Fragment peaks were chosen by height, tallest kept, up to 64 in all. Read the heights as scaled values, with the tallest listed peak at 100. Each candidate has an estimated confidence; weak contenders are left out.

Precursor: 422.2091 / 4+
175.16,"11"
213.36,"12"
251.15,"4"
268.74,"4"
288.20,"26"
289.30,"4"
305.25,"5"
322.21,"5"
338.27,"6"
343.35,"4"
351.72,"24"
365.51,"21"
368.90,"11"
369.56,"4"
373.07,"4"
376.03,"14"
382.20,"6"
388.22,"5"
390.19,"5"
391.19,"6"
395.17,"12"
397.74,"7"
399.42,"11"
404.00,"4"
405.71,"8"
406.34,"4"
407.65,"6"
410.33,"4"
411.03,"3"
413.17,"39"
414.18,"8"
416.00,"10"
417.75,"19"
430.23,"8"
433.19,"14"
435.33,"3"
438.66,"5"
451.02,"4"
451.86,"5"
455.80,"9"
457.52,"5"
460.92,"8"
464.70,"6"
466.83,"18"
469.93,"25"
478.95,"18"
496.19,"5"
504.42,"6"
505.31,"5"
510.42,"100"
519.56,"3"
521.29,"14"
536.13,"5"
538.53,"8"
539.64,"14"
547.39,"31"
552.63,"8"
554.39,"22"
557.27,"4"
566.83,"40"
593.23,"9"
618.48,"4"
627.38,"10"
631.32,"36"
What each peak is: 175.16 = y1; 213.36 = y3(2+); 288.20 = y2; 365.51 = y8(3+) or b3(2+); 417.75 = parent-18(4+); 430.23 = b4(2+); 433.19 = b1; 478.95 = y7(2+); 510.42 = b5(2+); 547.39 = y8(2+); 554.39 = y4; 566.83 = b6(2+); 593.23 = b2; 627.38 = y9(2+); 631.32 = b7(2+)
Best match: (tmtpro)-QC(cam)HEC(cam)IEHIR (0.99)
Theoretical neutral mass: 1684.8098 Da
Precursor mass error: -1.5 ppm
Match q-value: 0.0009
Organism: Homo sapiens
Residues the ladder does not order: none

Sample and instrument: Source organism: Homo sapiens. Proteins were digested with trypsin. Mass spectrometer: Orbitrap Fusion Lumos. Fragmentation method: CID. Fragments were measured at unit resolution, so match them within 0.5 m/z.